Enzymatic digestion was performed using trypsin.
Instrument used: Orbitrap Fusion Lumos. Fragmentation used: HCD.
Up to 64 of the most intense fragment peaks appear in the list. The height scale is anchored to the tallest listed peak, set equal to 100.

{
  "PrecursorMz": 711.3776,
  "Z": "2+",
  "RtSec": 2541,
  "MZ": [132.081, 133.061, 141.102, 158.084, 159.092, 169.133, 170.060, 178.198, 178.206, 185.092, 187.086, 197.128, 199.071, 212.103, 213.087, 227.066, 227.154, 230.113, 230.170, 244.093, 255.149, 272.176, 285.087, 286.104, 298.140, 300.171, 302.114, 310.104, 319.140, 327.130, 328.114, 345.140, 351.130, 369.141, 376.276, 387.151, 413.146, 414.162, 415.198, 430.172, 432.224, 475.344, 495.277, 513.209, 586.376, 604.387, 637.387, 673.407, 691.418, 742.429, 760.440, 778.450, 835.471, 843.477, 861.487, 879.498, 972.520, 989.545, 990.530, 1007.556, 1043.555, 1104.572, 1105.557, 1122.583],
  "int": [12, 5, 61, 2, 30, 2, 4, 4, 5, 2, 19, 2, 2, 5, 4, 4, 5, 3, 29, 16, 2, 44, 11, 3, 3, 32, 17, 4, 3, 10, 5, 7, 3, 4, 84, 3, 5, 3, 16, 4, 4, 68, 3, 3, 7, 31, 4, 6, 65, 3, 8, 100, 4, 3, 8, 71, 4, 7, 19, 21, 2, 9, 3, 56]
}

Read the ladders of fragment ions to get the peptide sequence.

Precursor: m/z 711.3776; charge: 2+; neutral mass: 1420.741 Da.

From the C-terminus, the y series, with water plus one proton (19.018) as its origin:
y1 376.276: +357.258 = K(+229.16)
y2 475.344: +99.068 = V
y3 604.387: +129.043 = E
y4 691.418: +87.031 = S
y5 778.450: +87.032 = S
y6 879.498: +101.048 = T
y7 1007.556: +128.058 = Q
y8 1122.583: +115.027 = D
MH+ exceeds the last y ion by 299.16, corresponding to possibly L/I + W (order not shown)

The b-ion series, read from the N-terminus, with a start of 1.007 (one proton):
b2 300.171: +299.164 = possibly L/I + W (order not shown)
b3 415.198: +115.027 = D

What the steps support is <gap 299.164>DQTSSEVK(tmt); they leave the rest open.

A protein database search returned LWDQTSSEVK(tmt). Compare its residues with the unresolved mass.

LW weighs 299.163, for the gap of 299.164.
Total: 1420.740 Da calculated, 1420.741 Da from the precursor.

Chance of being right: 0.99
Peak identities: 778.450: y5, 376.276: y1, 879.498: y6, 475.344: y2, 691.418: y4, 1122.583: y8, 272.176: a2, 300.171: b2, 604.387: y3, 159.092: imm. W, 230.170: intact tag, 1007.556: y7, 990.530: y7-NH3, 302.114: internal WD, 244.093: internal DQ, 415.198: b3, 327.130: internal DQT-H2O, 1104.572: y8-H2O, 861.487: y6-H2O, 760.440: y5-H2O, 345.140: internal DQT, 586.376: y3-H2O, 989.545: y7-H2O, 673.407: y4-H2O, 212.103: internal QT-H2O, 430.172: internal WDQ, 1105.557: y8-NH3, 230.113: internal QT, 495.277: y7-H2O++